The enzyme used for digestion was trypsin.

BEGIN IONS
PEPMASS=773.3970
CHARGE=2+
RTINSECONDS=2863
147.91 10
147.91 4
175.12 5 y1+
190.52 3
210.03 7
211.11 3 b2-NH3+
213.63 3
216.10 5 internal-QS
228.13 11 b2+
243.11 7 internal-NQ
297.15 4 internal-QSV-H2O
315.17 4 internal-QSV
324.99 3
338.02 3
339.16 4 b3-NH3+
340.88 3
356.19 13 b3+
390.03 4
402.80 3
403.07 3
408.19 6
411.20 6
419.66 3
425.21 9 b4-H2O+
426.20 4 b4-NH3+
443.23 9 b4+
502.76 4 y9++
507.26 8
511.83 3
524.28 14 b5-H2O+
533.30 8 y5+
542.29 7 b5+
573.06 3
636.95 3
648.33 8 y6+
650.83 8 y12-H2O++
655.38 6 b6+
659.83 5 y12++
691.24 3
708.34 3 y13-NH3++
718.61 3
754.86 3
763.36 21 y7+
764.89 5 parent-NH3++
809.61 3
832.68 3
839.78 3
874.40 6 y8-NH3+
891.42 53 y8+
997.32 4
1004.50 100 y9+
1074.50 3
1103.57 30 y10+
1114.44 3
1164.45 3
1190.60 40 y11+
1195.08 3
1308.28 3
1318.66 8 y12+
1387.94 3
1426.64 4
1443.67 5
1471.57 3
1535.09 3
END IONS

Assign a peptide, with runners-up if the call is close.
- LNQSVIQDDSSAIR	99%

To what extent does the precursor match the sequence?
The error is 0.0 ppm relative to the theoretical m/z of 773.3970.

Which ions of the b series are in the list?
b2, b3, b4, b5 and b6.

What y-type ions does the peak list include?
y1, y5, y6, y7, y8, y9, y10, y11 and y12.

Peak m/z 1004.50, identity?
m/z 1004.50 = y9+; the last 9 residues (IQDDSSAIR), charge 1+.